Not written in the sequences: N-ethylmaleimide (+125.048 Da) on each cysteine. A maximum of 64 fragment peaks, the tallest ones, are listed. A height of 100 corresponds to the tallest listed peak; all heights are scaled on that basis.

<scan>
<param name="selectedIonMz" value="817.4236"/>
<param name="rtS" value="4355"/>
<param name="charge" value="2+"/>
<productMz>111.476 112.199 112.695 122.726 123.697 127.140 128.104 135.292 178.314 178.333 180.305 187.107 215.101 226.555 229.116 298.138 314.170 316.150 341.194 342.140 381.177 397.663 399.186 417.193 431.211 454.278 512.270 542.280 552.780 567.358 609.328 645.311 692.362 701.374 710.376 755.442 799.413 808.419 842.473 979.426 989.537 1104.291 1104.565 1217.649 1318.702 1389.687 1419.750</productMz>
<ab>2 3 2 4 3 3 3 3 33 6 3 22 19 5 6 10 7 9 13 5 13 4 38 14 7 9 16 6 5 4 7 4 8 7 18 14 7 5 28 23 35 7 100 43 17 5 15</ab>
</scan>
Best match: DVTTIDFSSTILGHK
P(correct): 0.99
Modified residues: none
Molecular formula: C72H116N18O25
Calculated mass: 1632.8359 Da
Precursor mass error: -2.0 ppm
Bonds covered: 10 of 14
Residues whose order the peaks leave open: D1-V2, S9-T10, G13-K15
Ions assigned:
341.194: y3
454.278: y4
567.358: y5
755.442: y7
842.473: y8
989.537: y9
1104.565: y10
552.780: y10(2+)
1217.649: y11
609.328: y11(2+)
1318.702: y12
1419.750: y13
710.376: y13(2+)
215.101: b2
316.150: b3
417.193: b4
645.311: b6
701.374: y13-H2O(2+)
298.138: b3-H2O
399.186: b4-H2O
512.270: b5-H2O
187.107: a2
808.419: precursor-H2O(2+)
229.116: internal ID
431.211: internal TTID

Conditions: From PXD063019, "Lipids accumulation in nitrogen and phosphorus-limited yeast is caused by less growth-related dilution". The study's record names Yarrowia lipolytica and Rhodotorula toruloides. Experimental condition: strain: IFO0880; material: cells; method: label-free data-dependent acquisition, Orbitrap Fusion Lumos. Cleavage enzyme: trypsin. The fragmentation method was HCD.